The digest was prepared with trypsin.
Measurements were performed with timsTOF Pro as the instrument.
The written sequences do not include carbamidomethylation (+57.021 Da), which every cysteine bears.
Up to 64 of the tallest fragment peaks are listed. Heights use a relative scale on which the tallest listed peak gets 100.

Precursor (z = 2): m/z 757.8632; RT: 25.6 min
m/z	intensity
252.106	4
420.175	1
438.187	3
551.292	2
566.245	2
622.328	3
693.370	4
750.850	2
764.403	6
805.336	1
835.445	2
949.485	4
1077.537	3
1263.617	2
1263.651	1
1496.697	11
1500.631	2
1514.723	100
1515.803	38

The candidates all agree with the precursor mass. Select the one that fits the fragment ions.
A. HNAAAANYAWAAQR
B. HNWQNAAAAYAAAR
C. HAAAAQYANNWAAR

Result: B, HNWQNAAAAYAAAR.

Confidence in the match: 0.99
Fragment matches: y(5) = 551.292, y(6) +A = 622.328, y(7) +A = 693.370, y(8) +A = 764.403, y(9) +A = 835.445, y(10) +N = 949.485, y(11) +Q = 1077.537, y(12) +W = 1263.617, b(2) +HN = 252.106, b(3) +W = 438.187, b(4) +Q = 566.245, b(3)-H2O = 420.175, b(7)-NH3 = 805.336, prec = 1514.723